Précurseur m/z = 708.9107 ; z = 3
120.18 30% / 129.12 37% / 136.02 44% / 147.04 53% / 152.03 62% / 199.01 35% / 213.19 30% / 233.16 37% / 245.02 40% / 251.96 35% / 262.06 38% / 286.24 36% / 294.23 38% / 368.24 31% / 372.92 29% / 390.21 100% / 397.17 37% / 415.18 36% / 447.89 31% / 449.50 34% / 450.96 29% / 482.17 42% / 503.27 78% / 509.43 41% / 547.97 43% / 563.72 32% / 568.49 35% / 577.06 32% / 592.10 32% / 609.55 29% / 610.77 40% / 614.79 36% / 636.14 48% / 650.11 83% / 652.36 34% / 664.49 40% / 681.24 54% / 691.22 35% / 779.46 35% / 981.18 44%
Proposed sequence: VNS[Phospho]S[Phospho]GESGGES[Phospho]DEFLQSR
Certainty: 30%
Next best: VNS[Phospho]S[Phospho]GES[Phospho]GGESDEFLQSR (confidence 30%); VNSS[Phospho]GES[Phospho]GGES[Phospho]DEFLQSR (confidence 20%); VNS[Phospho]SGES[Phospho]GGES[Phospho]DEFLQSR (confidence 15%)
Localization is not certain.
Protein: Eukaryotic translation initiation factor 5B (Eif5b, Q05D44) | Species: Mus musculus
Peak identities (top candidate):
| m/z | ion |
|---|---|
| 120.18 | F immonium |
| 262.06 | y(2) |
| 372.92 | y(3)-NH3 |
| 390.21 | y(3) |
| 503.27 | y(4) |
| 547.97 | b(4) |
| 636.14 | b(6)-H3PO4 |
| 650.11 | y(5) |
| 779.46 | y(6) |

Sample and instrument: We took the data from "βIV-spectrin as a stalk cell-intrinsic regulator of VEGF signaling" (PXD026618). The specimen is from Mus musculus. Experimental condition: material: endothelial cells; extract: phosphopeptide enrichment, TiO2. Mass spectrometer used: Orbitrap Fusion Lumos. Fragments were measured at unit resolution, so match them within 0.5 m/z.